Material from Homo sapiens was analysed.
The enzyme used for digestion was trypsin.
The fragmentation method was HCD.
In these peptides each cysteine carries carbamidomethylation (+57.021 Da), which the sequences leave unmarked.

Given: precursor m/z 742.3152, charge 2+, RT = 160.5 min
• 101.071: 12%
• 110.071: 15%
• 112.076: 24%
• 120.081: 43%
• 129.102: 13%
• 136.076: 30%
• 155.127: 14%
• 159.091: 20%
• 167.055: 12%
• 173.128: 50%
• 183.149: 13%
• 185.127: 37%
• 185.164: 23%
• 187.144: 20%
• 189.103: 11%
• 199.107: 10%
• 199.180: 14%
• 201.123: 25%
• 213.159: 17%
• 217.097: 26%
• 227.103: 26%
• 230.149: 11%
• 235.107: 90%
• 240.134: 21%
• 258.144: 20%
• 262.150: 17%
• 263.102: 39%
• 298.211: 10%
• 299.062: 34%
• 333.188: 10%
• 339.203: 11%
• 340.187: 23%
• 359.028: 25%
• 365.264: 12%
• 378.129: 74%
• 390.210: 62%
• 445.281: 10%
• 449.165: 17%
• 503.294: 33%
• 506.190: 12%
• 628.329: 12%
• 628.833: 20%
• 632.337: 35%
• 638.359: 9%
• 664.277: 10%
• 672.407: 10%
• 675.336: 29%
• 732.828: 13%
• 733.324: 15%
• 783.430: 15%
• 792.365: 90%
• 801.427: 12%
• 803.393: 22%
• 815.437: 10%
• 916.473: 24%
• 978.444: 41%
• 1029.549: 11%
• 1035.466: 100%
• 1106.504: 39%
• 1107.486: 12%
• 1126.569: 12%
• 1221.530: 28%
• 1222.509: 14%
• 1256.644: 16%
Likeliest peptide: N(deam)FDAGWCEIGASR
Estimated probability: 99%
Not ruled out: none
Elemental formula: C63H90N18O22S
Theoretical neutral mass: 1482.6198 Da
Error: -2.6 ppm
Explained intensity: 47%
Order taken from the database: N1-F2, S12-R13
Ion assignments: y9 = 1035.466, y7 = 792.365, a2 = 235.107, b3 = 378.129, y4 = 390.210, imm(F) = 120.081, y8 = 978.444, y10 = 1106.504, b2 = 263.102, y6 = 632.337, y5 = 503.294, y11 = 1221.530, imm(W) = 159.091, b4 = 449.165, y2 = 262.150, b5 = 506.190, y3 = 333.188